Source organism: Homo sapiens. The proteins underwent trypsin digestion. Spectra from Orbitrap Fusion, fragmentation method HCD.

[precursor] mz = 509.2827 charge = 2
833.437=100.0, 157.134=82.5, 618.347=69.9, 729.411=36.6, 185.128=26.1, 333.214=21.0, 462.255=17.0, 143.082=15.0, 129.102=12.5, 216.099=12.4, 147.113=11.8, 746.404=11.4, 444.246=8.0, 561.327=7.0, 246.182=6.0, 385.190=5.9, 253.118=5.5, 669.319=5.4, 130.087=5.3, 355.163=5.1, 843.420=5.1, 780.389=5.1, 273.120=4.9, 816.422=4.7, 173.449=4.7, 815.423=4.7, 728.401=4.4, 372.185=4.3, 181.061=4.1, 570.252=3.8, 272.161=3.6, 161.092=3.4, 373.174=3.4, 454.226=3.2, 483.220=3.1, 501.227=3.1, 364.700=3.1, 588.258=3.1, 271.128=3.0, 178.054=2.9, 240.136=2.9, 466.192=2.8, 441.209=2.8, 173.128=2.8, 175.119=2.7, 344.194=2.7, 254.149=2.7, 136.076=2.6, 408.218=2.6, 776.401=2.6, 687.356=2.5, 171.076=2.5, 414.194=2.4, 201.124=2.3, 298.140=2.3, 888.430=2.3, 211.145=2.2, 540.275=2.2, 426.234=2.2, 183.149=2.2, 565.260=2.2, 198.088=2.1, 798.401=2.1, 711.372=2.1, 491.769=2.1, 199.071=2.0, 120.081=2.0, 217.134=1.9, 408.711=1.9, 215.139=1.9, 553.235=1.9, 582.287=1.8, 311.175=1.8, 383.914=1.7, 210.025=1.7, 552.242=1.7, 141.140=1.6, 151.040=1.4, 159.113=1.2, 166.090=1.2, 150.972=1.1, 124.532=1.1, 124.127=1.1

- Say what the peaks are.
  y1-H2O (129.102) | y1-NH3 (130.087) | y1 (147.113) | a2 (157.134) | int LS-CO (173.128) | b2 (185.128) | int SQ-H2O (198.088) | int LS (201.124) | int SQ (216.099) | y2 (246.182) | b3-H2O (254.149) | b3 (272.161) | int SQG (273.120) | y3 (333.214) | y7-H2O 2+ (364.700) | int SQGV (372.185) | int GVES (373.174) | y8-H2O 2+ (408.218) | y8-NH3 2+ (408.711) | y4-H2O (444.246) | y4 (462.255) | y5 (561.327) | y6 (618.347) | y7-H2O (728.401) | y7 (746.404) | y8-H2O (815.423) | y8-H2O iso1 (816.422) | y8 (833.437)

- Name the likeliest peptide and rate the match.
  ALSQGVESVK
Estimated confidence: near certain, 99%
Next best: none found

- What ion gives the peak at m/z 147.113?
  Peak at m/z 147.113, assigned y1: the last residue (K), charge 1+.

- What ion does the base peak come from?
  mz=833.437; ion=y8; description=the last 8 residues (SQGVESVK), charge 1+

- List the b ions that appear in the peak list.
  b2 and b3.

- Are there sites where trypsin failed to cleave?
  No site was missed.